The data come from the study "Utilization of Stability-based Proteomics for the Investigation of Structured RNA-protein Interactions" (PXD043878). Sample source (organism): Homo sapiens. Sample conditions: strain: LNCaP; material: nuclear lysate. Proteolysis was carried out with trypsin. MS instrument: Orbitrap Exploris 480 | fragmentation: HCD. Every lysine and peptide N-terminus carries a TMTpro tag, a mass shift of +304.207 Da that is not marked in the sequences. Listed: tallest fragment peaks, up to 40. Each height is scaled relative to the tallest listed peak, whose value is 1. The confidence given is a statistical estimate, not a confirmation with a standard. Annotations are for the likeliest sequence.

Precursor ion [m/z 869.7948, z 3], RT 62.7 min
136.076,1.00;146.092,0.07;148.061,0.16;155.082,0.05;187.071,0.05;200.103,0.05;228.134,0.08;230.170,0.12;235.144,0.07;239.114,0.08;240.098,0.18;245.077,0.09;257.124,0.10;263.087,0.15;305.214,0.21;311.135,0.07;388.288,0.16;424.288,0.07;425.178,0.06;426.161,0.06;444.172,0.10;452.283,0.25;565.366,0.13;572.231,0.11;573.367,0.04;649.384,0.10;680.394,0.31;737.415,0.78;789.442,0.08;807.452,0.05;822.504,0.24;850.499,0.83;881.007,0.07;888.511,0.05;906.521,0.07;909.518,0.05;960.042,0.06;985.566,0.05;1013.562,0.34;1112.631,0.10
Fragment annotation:
136.076: imm. Y
148.061: y1+
187.071: internal AD
200.103: internal QA
228.134: internal VQ
245.077: y2-H2O+
257.124: internal QQ
263.087: y2+
305.214: intact tag
424.288: a1+
444.172: y4-H2O+
452.283: b1+
565.366: b2+
572.231: y5-H2O+
649.384: internal SEK
680.394: b3+
737.415: b4+
822.504: a5+
850.499: b5+
881.007: b10++
909.518: b11++
960.042: b12++
985.566: a6+
1013.562: b6+
1112.631: b7+
Match: FLDGIYVSEKGTVQQADE
P(correct): 99%
Mods: only the fixed ones | Elemental formula: C104[13C]14H185N23[15N]4O38 | Calculated monoisotopic mass: 2606.3725 Da | Precursor error: -3.8 ppm | Share of listed intensity explained: 82% | Cleavages seen: 12 of 17 | From protein: Large ribosomal subunit protein uL6 (RPL9, P32969) | Protein positions: 175-192 | Organism: Homo sapiens | Neutral mass: 2606.363 Da